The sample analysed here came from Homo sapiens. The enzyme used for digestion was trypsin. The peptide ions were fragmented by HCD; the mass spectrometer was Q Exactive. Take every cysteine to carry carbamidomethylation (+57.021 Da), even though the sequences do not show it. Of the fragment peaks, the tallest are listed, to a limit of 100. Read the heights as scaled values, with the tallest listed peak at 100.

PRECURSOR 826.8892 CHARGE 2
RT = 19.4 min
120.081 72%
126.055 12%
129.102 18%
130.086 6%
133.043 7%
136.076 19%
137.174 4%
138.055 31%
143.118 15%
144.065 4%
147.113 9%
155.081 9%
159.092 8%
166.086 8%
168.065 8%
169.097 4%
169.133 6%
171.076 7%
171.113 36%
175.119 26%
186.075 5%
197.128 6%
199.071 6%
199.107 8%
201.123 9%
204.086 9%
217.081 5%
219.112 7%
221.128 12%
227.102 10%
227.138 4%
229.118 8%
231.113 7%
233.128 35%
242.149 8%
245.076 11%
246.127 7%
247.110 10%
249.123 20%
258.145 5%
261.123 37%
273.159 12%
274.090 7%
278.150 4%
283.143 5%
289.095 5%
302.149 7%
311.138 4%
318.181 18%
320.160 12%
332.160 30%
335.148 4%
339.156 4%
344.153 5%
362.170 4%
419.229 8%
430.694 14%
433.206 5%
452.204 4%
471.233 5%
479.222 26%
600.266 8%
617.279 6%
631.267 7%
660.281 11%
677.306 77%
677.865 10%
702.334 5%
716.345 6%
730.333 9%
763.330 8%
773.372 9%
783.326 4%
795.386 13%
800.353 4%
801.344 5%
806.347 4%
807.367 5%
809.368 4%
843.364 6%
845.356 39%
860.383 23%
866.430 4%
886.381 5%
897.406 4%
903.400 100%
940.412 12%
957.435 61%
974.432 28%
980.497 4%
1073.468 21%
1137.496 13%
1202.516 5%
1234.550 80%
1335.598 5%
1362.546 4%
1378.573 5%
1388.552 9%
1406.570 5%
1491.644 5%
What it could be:
#1 VAFTPYAPEPGSTCR 99%
Mods: only the fixed ones; Chemical formula: C73H109N19O23S; Error: -1.6 ppm; Explained intensity: 44%; Backbone bonds with an ion: 10 of 14; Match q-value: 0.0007; Source protein: Tumor necrosis factor receptor superfamily member 1B (TNFRSF1B, P20333); Position in protein: 27-41; Precursor neutral mass: 1651.764 Da
Labelled peaks:
F immonium 120.081
C(cam) immonium 133.043
Y immonium 136.076
a2+ 143.118
b2+ 171.113
y1+ 175.119
internal AFT-H2O 302.149
b3+ 318.181
internal AFT 320.160
internal PYA 332.160
y2+ 335.148
internal TPY 362.170
b4+ 419.229
internal TPYA 433.206
y8++ 452.204
y6-NH3+ 660.281
y6+ 677.306
y7+ 806.347
y8-NH3+ 886.381
y8+ 903.400
y9+ 974.432
y10+ 1137.496
y11+ 1234.550
y12+ 1335.598